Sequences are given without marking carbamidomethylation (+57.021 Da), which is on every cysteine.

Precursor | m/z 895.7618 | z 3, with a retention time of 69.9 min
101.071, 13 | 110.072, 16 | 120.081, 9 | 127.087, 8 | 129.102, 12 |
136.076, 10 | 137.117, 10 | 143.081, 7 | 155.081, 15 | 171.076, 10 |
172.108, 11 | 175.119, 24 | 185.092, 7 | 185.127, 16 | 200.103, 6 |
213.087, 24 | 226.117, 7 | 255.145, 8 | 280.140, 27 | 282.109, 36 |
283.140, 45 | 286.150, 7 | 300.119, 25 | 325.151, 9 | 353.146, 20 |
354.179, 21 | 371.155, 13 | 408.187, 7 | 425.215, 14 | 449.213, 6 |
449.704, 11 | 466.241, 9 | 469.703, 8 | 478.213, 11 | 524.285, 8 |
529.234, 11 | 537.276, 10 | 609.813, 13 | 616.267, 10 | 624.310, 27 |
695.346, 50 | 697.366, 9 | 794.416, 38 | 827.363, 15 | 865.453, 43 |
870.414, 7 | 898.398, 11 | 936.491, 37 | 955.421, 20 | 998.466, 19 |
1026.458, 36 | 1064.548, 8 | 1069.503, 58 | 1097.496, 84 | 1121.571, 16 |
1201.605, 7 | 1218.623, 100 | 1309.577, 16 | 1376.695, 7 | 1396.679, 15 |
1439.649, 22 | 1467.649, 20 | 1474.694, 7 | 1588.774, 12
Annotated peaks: 175.12 = y1, 466.24 = y3, 537.28 = y4, 624.31 = y5, 695.35 = y6, 794.42 = y7, 865.45 = y8, 936.49 = y9, 1064.55 = y10, 1121.57 = y11, 1218.62 = y12, 609.81 = y12++, 1376.70 = y14, 1588.77 = y16, 529.23 = b5, 616.27 = b6, 827.36 = b8, 898.40 = b9, 449.70 = b9++, 955.42 = b10, 478.21 = b10++, 1026.46 = b11, 1097.50 = b12, 1309.58 = b14, 1467.65 = b16, 286.15 = y2-NH3, 449.21 = y3-NH3, 1201.61 = y12-NH3, 1474.69 = y15-NH3, 469.70 = b10-NH3++, 998.47 = a11, 1069.50 = a12, 1439.65 = a16, 127.09 = int PG-CO, 143.08 = int AA, 155.08 = int PG, 172.11 = int QA-CO, 185.09 = int SP, 200.10 = int QA, 213.09 = int PD, 226.12 = int APG, 282.11 = int PDS-H2O, 283.14 = int PNA, 300.12 = int PDS, 354.18 = int APGQ, 371.16 = int APDS, 425.22 = int PGQAA, 524.29 = int PGQAAV, 101.07 = Q immonium, 136.08 = Y immonium
Proposed sequence: (ac)-SGADRSPNAGAAPDSAPGQAAVASAYQR [0.99]
Modifications: acetylation on the N-terminus
Formula: C110H173N37O42
Calculated mass: 2684.2539 Da
Precursor error: +3.6 ppm
Species: Homo sapiens
Observed mass: 2684.264 Da

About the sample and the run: Sample source (organism): Homo sapiens. Conditions of this sample: material: breast tumour tissue (FFPE) spiked with super-SILAC mix. Enzyme: trypsin. Peptides were fragmented with HCD.